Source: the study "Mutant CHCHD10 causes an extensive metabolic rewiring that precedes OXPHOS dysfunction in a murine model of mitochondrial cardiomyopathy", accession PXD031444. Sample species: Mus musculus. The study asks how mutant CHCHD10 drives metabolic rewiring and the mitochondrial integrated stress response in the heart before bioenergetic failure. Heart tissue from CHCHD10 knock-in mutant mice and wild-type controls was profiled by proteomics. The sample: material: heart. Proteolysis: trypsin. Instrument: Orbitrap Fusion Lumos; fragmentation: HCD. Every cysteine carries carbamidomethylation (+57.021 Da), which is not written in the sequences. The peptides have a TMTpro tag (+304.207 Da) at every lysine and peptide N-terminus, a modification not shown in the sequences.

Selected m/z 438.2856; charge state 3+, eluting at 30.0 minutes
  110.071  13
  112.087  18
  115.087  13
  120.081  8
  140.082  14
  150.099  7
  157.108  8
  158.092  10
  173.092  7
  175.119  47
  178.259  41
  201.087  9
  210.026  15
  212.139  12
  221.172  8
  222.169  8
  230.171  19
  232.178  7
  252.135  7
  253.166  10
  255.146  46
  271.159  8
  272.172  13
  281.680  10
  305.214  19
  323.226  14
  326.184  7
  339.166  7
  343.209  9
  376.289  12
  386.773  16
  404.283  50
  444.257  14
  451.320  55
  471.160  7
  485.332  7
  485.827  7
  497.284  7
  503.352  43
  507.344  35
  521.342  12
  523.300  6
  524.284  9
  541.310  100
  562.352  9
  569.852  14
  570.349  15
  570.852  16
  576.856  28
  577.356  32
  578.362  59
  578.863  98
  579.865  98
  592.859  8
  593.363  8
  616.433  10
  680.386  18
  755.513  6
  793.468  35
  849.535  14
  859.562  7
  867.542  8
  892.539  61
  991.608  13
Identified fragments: {"112.087": "Imm-R-NH3", "157.108": "y1-H2O", "158.092": "y1-NH3", "173.092": "internal TA", "175.119": "y1", "255.146": "y2-NH3", "271.159": "y5++", "272.172": "y2", "305.214": "tag ion", "326.184": "y3-NH3", "343.209": "y3", "376.289": "a1", "386.773": "b4++", "404.283": "b1", "444.257": "y4", "485.827": "b6++", "503.352": "b2", "521.342": "b7++", "523.300": "y5-H2O", "524.284": "y5-NH3", "541.310": "y5", "616.433": "b3", "680.386": "y6-NH3", "755.513": "b4-NH3", "793.468": "y7-NH3", "892.539": "y8-NH3"}
Assignment: VVLRPTAPR
P(correct): 99%
Alternative assignments: -
Modifications: only the fixed ones; Bonds covered: 8 of 8; Protein: Complement C4-B (C4b, P01029); Species: Mus musculus; Measured neutral mass: 1311.835 Da